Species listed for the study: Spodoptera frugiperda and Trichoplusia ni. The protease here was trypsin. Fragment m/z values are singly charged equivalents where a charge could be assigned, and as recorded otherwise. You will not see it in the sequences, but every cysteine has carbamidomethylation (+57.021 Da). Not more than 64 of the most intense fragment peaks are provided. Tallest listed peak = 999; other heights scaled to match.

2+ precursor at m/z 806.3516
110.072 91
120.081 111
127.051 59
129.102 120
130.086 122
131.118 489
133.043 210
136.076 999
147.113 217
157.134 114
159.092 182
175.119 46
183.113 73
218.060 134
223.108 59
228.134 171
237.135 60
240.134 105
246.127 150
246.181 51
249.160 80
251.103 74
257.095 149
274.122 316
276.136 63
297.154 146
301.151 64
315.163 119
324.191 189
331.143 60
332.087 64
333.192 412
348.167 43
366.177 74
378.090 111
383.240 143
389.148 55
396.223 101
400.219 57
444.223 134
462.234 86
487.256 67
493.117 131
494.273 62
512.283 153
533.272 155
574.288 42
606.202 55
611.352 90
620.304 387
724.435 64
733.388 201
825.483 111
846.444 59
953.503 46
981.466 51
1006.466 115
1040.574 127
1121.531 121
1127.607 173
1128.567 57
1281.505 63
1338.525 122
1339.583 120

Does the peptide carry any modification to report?
Negative.

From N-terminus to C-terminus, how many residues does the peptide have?
Number of residues: 13.

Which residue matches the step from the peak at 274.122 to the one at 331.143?
The two peaks differ by 57.021; this matches glycine (G), residue mass 57.021.

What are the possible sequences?
#1 ICGCDCLLSAEWK - 99%

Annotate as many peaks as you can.
mz,ion
129.102,y1-H2O
130.086,y1-NH3
133.043,immonium C(cam)
147.113,y1
159.092,immonium W
246.127,a2
274.122,b2
331.143,b3
333.192,y2
378.090,int. CGC
389.148,int. DCL
444.223,y3-H2O
462.234,y3
493.117,int. CGCD
533.272,y4
606.202,b5
620.304,y5
733.388,y6
1121.531,y9